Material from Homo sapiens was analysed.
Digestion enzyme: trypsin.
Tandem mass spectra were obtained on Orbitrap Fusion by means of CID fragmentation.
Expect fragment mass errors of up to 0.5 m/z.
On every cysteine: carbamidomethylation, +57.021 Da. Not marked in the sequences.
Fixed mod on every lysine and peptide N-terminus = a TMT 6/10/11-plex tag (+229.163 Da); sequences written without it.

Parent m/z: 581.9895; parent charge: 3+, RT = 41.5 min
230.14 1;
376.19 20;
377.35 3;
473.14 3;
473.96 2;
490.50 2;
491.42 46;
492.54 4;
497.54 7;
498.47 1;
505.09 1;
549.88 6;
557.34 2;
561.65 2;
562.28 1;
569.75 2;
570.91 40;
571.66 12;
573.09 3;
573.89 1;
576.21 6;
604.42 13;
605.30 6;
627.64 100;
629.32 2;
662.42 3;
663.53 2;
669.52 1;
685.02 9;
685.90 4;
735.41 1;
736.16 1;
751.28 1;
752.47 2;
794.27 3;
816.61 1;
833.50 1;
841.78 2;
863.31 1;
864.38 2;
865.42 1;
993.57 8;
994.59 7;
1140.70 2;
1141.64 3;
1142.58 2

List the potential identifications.
QYTLEEFLDK (confident, 99%)

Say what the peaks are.
376.19  y1
377.35  y1 isotope
491.42  y2
492.54  y2 isotope
497.54  b6++
570.91  b7++
576.21  precursor-H2O+++
604.42  y3
627.64  b8++
685.02  b9++ or y9-H2O++
864.38  b5
865.42  b5 isotope
993.57  b6
1140.70  b7

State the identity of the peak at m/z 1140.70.
m/z 1140.70, ion b7, the first 7 residues (QYTLEEF), charge 1+.

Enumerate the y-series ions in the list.
y1, y2 and y3.

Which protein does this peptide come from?
Citron Rho-interacting kinase (CIT, O14578), residues 1758 to 1767.

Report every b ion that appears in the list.
b5, b6, b7 and b8.